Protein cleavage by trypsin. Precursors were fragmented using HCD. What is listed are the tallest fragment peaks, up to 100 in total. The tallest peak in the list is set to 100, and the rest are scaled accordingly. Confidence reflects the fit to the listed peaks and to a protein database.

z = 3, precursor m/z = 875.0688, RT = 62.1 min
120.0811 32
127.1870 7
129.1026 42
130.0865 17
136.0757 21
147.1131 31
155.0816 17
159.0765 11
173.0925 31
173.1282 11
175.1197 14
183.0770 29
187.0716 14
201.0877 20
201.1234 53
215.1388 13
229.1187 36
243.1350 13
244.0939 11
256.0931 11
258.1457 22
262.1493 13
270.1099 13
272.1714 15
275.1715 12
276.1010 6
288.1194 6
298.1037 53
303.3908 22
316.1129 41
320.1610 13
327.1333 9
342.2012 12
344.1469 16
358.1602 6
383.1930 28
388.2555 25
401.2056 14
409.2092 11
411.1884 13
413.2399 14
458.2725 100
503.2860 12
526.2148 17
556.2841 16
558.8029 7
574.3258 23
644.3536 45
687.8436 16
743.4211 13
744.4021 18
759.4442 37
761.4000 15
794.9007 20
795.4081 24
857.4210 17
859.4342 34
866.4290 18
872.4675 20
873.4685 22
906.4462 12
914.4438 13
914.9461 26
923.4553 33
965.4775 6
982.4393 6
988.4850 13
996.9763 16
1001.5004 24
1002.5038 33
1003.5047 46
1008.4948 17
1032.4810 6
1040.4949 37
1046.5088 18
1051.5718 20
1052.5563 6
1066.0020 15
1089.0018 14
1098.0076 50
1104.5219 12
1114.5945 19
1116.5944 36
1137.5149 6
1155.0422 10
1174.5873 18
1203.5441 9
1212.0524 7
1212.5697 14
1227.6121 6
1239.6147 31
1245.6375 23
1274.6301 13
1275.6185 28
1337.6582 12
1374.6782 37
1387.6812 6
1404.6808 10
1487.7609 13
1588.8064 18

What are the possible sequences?
1. EADLDSM[+15.9949]QETIEELEDGKADLQK (confidence 0.99)

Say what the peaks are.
{"129.1026": "y1-H2O", "130.0865": "y1-NH3", "147.1131": "y1", "159.0765": "AD-CO internal", "173.0925": "a2", "183.0770": "b2-H2O", "187.0716": "AD internal", "201.0877": "b2", "201.1234": "DL-CO internal", "215.1388": "TI internal", "229.1187": "DL internal", "243.1350": "y4-H2O^2+", "258.1457": "y2-NH3", "275.1715": "y2", "276.1010": "M[+15.9949]Q internal", "288.1194": "a3", "298.1037": "b3-H2O", "316.1129": "b3", "344.1469": "DLD internal", "358.1602": "LED internal", "388.2555": "y3", "411.1884": "b4-H2O", "503.2860": "y4", "526.2148": "b5-H2O", "558.8029": "y10^2+", "574.3258": "y5", "687.8436": "y12^2+", "759.4442": "y7", "794.9007": "y14^2+", "795.4081": "y14^2+ 13C", "859.4342": "y15^2+", "914.4438": "y16-H2O^2+", "914.9461": "y16-NH3^2+", "923.4553": "y16^2+", "996.9763": "y17^2+", "1003.5047": "y9", "1008.4948": "y18-CH4SO^2+", "1040.4949": "y18^2+", "1066.0020": "y19-CH4SO^2+", "1089.0018": "y19-H2O^2+", "1098.0076": "y19^2+", "1116.5944": "y10", "1203.5441": "y21-NH3^2+", "1212.0524": "y21^2+", "1227.6121": "y11-H2O", "1245.6375": "y11", "1374.6782": "y12", "1487.7609": "y13", "1588.8064": "y14"}

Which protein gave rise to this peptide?
Myosin heavy chain, striated muscle (AWC38_SpisGene5058, A0A2B4SM05), residues 1324 to 1346.